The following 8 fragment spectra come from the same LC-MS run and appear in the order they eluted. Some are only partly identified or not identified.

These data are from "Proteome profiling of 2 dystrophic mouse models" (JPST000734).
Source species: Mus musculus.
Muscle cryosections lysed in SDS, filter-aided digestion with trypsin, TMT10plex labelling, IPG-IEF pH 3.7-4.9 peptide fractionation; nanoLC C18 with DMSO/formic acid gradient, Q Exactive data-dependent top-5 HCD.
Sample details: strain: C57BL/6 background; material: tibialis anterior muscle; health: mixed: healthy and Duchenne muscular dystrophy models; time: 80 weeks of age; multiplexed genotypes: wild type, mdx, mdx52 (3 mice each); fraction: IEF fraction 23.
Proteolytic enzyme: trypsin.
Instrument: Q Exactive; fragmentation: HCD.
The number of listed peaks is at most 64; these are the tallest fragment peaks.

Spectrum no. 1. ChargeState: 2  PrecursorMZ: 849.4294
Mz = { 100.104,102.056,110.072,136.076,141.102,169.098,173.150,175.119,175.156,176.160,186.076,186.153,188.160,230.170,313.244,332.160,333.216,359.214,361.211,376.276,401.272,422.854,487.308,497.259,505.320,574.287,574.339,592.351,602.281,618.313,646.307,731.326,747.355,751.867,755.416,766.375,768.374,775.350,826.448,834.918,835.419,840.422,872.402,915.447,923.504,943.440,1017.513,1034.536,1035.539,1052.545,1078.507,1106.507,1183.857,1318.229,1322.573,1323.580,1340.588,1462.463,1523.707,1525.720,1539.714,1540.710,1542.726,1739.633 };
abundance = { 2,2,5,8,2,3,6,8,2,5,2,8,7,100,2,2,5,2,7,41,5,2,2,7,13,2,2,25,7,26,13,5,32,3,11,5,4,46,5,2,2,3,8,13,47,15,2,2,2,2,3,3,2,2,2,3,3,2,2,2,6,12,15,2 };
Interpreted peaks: 376.28 y1 +K[TMT6plex] | 505.32 y2 +E | 592.35 y3 +S | 755.42 y4 +Y | 826.45 y5 +A | 923.50 y6 +P | 1052.55 y7 +E | 361.21 b1 +[TMT6plex]-M | 646.31 b4 +D[Dehydrated]ST | 775.35 b5 +E | 872.40 b6 +P | 943.44 b7 +A | 1106.51 b8 +Y | 1322.57 b10 +SE | 487.31 y2-H2O | 574.34 y3-H2O | 1034.54 y7-H2O | 333.22 a1 | 618.31 a4 | 747.36 a5 | 915.45 a7 | 1078.51 a8 | 840.42 parent-H2O++ | 141.10 internal-PA-CO | 169.10 internal-PA | 332.16 internal-PAY | 102.06 Imm-E | 136.08 Imm-Y | 230.17 tag ion | 1035.54 y7-H2O isotope | 1323.58 b10 isotope
ID: [TMT6plex]-MD[Dehydrated]STEPAYSEK[TMT6plex]
Confidence: leaning, 65%
Also possible: [TMT6plex]-MDS[Dehydrated]TEPAYSEK[TMT6plex] (doubtful, 15%); [TMT6plex]-MDST[Dehydrated]EPAYSEK[TMT6plex] (doubtful, 10%)
Same sequence; the site is what is uncertain.

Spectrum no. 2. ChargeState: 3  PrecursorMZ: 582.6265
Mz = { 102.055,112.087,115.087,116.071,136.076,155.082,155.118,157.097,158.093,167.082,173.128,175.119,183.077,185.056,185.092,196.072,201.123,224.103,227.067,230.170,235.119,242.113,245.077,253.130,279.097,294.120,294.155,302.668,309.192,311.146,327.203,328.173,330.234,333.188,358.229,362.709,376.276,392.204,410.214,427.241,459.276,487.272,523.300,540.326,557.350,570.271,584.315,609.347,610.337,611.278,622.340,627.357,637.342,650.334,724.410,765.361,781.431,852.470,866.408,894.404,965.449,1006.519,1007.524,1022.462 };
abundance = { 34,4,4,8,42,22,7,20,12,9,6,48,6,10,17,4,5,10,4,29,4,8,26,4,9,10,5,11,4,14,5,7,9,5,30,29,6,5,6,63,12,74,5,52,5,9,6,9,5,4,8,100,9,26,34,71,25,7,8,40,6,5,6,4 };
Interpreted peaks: 175.12 y1 +R | 328.17 y2 +H[Oxidation] | 427.24 y3 +V | 540.33 y4 +I | 627.36 y5 +S | 724.41 y6 +P | 362.71 y6++ | 781.43 y7 +G | 852.47 y8 +A | 358.23 b1 +[TMT6plex]-Q | 487.27 b2 +E | 650.33 b3 +Y | 765.36 b4 +D | 894.40 b5 +E | 965.45 b6 +A | 1022.46 b7 +G | 158.09 y1-NH3 | 311.15 y2-NH3 | 410.21 y3-NH3 | 523.30 y4-NH3 | 609.35 y5-H2O | 330.23 a1 | 459.28 a2 | 622.34 a3 | 866.41 a5 | 155.08 internal-GP | 157.10 internal-PS-CO | 167.08 internal-PS-H2O | 173.13 internal-SI-CO | 185.09 internal-PS | 201.12 internal-SI | 224.10 internal-GPS-H2O | 227.07 internal-DE-H2O | 242.11 internal-GPS | 245.08 internal-DE | 253.13 internal-VH[Oxidation] | 279.10 internal-YD | 102.06 Imm-E | 112.09 Imm-R-NH3 | 136.08 Imm-Y | 230.17 tag ion
ID: [TMT6plex]-QEYDEAGPSIVH[Oxidation]R
Confidence: fairly confident, 90%

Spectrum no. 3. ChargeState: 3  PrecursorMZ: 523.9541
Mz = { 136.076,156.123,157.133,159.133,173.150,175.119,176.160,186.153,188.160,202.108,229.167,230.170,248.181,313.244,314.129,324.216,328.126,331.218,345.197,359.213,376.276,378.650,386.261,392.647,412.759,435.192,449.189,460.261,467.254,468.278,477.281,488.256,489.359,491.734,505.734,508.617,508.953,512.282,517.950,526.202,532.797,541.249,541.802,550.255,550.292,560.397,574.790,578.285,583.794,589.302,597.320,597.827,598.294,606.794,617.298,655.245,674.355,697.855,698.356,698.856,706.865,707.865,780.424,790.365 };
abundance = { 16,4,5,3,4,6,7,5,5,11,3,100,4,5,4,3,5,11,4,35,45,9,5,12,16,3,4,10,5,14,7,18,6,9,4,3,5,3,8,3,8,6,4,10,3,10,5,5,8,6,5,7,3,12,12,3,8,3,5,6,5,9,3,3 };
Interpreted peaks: -
ID: no confident match

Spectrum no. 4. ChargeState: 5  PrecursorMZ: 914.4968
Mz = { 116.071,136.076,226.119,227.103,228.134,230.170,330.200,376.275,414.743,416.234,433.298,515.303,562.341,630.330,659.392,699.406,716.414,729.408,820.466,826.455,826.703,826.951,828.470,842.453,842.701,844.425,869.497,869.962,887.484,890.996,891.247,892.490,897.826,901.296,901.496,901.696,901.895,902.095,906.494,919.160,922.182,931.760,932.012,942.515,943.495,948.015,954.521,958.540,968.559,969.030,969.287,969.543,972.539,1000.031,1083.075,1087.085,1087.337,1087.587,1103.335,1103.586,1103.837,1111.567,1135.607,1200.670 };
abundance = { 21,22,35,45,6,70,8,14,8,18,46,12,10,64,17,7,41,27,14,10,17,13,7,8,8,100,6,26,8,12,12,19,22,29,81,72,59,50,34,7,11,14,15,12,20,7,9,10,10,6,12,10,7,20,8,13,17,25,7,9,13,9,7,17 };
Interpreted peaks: 376.28 y1 +K[TMT6plex] | 433.30 y2 +G | 562.34 y3 +E | 659.39 y4 +P | 330.20 y4++ | 716.41 y5 +G | 958.54 y7 +IE | 1087.59 y8 +E | 1200.67 y9 +I | 919.16 y21+++ | 416.23 b2 +[TMT6plex]-GE | 515.30 b3 +V | 630.33 b4 +D | 844.43 b6 +VD | 943.50 b7 +V | 699.41 b9++ +PK[TMT6plex] | 820.47 b11++ +LE | 906.49 b13++ +GD | 922.18 b20+++ | 954.52 b14-NH3++ | 901.30 parent-CH4SO^5 | 869.50 internal-PK[TMT6plex]LEGD | 230.17 tag ion | 901.50 parent-CH4SO^5 isotope | 901.70 parent-CH4SO^5 2nd isotope | 901.90 parent-CH4SO^5 3rd isotope
ID: [TMT6plex]-GEVDVDVPK[TMT6plex]LEGDLK[TMT6plex]GPNVDM[Oxidation]SRPDIEIEGPEGK[TMT6plex] via the M+2 peak
Confidence: leaning, 75%
Also possible: [TMT6plex]-GEVDVDVPK[TMT6plex]LEGDLK[TMT6plex]GP[Oxidation]NVDMSRPDIEIEGPEGK[TMT6plex] via the M+2 peak (doubtful, 10%); [TMT6plex]-GEVDVDVPK[TMT6plex]LEGDLK[TMT6plex]GPNVDMSRP[Oxidation]DIEIEGPEGK[TMT6plex] via the M+2 peak (doubtful, 10%)
Same sequence; the site is what is uncertain.

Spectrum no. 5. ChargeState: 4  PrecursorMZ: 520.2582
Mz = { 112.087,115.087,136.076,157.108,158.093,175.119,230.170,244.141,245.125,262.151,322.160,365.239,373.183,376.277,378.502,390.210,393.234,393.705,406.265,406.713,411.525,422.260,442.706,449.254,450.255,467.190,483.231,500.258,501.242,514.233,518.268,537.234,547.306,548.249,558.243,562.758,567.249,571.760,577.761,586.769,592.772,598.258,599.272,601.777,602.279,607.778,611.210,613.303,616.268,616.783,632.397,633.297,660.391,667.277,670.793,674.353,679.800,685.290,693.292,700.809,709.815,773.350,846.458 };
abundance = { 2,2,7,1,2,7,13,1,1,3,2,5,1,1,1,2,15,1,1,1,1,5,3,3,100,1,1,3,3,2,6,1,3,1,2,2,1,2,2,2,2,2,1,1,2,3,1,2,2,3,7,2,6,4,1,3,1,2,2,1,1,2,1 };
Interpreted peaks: 175.12 y1 +R | 262.15 y2 +S | 390.21 y3 +Q | 518.27 y4 +Q | 467.19 y7++ +VYD[Cation:Ca] | 567.25 y9++ +SI | 616.78 y10++ +V | 709.82 y12++ +AD | 393.23 b1 +[TMT6plex]-Y | 450.26 b2 +G | 547.31 b3 +P | 660.39 b4 +I | 846.46 b6 +AD | 157.11 y1-H2O | 158.09 y1-NH3 | 244.14 y2-H2O | 245.13 y2-NH3 | 373.18 y3-NH3 | 500.26 y4-H2O | 501.24 y4-NH3 | 558.24 y9-H2O++ | 607.78 y10-H2O++ | 700.81 y12-H2O++ | 365.24 a1 | 422.26 a2 | 632.40 a4 | 112.09 Imm-R-NH3 | 136.08 Imm-Y | 230.17 tag ion
ID: [TMT6plex]-YGPIADVSIVYDQQSR with a calcium ion in place of two protons (+37.947 Da); the site is not settled
Confidence: fairly confident, 90%

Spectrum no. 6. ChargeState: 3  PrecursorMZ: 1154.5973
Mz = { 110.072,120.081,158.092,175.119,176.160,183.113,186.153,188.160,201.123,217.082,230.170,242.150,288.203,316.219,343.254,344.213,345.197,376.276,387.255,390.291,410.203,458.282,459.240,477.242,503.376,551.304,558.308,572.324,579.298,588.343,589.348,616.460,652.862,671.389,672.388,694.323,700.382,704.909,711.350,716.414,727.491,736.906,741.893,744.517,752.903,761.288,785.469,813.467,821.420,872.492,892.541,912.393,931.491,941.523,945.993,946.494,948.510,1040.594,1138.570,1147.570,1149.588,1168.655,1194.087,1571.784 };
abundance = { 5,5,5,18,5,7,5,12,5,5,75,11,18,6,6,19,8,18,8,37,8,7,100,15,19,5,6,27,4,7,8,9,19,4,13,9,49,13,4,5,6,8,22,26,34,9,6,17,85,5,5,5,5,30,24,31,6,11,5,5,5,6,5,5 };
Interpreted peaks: 376.28 y1 +K[TMT6plex] | 588.34 y7++ | 652.86 y8++ +E | 752.90 y10++ +AE | 945.99 y14++ | 344.21 b1 +[TMT6plex]-N | 459.24 b2 +D | 572.32 b3 +L | 700.38 b4 +Q | 813.47 b5 +L | 941.52 b6 +Q | 1040.59 b7 +V | 1168.66 b8 +Q | 316.22 a1 | 672.39 a4 | 785.47 a5 | 230.17 tag ion | 946.49 y14++ isotope
ID: [TMT6plex]-NDLQLQVQSEADSLADAEERC[Carbamidomethyl]EQLIK[TMT6plex] via the M+1 peak
Confidence: confident, 99%

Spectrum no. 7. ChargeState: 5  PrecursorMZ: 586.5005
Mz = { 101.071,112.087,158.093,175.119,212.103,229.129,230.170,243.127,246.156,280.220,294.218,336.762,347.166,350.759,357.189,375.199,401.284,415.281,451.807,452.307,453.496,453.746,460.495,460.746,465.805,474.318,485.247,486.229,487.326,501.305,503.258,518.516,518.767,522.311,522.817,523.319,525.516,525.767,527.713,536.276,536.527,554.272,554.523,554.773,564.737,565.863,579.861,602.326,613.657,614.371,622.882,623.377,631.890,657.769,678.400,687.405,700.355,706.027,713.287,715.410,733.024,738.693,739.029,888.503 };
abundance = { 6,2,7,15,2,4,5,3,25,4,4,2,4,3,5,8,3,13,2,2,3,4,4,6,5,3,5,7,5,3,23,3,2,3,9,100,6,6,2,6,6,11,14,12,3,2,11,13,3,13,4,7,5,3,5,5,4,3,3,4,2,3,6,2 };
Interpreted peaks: 175.12 y1 +R | 246.16 y2 +A | 375.20 y3 +E | 503.26 y4 +Q | 602.33 y5 +V | 715.41 y6 +I | 564.74 y9++ +ME[Cation:Ca]D | 657.77 y11++ +GE | 294.22 b1++ +[TMT6plex]-K[TMT6plex] | 350.76 b2++ +L | 415.28 b3++ +E | 465.81 b4++ +T | 523.32 b5++ +D | 579.86 b6++ +I | 623.38 b7++ +S | 687.41 b8++ +Q | 158.09 y1-NH3 | 229.13 y2-NH3 | 357.19 y3-H2O | 485.25 y4-H2O | 486.23 y4-NH3 | 243.13 y4-H2O++ | 713.29 y12-NH3++ | 614.37 b7-H2O++ | 678.40 b8-H2O++ | 101.07 Imm-Q | 112.09 Imm-R-NH3 | 230.17 tag ion
ID: [TMT6plex]-K[TMT6plex]LETDISQIQGEMEDIVQEAR plus a calcium ion in place of two protons (+37.947 Da), site not determined
Confidence: fairly confident, 90%

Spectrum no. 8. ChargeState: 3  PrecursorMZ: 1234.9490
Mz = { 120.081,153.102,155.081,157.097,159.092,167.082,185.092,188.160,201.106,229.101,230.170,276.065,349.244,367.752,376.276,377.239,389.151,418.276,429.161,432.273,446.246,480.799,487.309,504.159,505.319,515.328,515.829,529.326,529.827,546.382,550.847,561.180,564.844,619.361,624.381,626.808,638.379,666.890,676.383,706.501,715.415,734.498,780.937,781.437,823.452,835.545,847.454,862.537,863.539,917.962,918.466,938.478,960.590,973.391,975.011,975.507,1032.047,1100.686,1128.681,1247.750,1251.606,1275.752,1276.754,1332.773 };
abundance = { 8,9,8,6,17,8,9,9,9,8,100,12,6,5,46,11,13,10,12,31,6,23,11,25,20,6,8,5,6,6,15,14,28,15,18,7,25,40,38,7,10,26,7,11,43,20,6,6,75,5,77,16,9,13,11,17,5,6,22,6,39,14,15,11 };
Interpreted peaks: 376.28 y1 +K[TMT6plex] | 505.32 y2 +E | 619.36 y3 +N | 676.38 y4 +G | 823.45 y5 +F | 938.48 y6 +D | 1251.61 y9 +PSE | 377.24 b1 +[TMT6plex]-F | 734.50 b2 +K[TMT6plex] | 367.75 b2++ | 863.54 b3 +E | 432.27 b3++ | 960.59 b4 +P | 480.80 b4++ | 529.33 b5++ +P | 1128.68 b6 +A | 564.84 b6++ | 1275.75 b7 +F | 638.38 b7++ | 1332.77 b8 +G | 666.89 b8++ | 715.42 b9++ +P | 780.94 b10++ +M | 918.47 b12++ +C[Carbamidomethyl]D | 975.01 b13++ +L | 487.31 y2-H2O | 349.24 a1 | 706.50 a2 | 835.55 a3 | 1100.69 a6 | 1247.75 a7 | 155.08 internal-GP | 157.10 internal-PS-CO | 167.08 internal-PS-H2O | 185.09 internal-PS | 201.11 internal-PM-CO | 229.10 internal-PM | 276.07 internal-C[Carbamidomethyl]D | 389.15 internal-C[Carbamidomethyl]DL | 429.16 internal-DPSE | 504.16 internal-PMC[Carbamidomethyl]D | 120.08 Imm-F | 159.09 Imm-W | 230.17 tag ion | 529.83 b5++ isotope | 781.44 b10++ isotope | 975.51 b13++ isotope | 1276.75 b7 isotope
ID: [TMT6plex]-FK[TMT6plex]EPPAFGPMC[Carbamidomethyl]DLLWSDPSEDFGNEK[TMT6plex] via the M+2 peak
Confidence: confident, 99%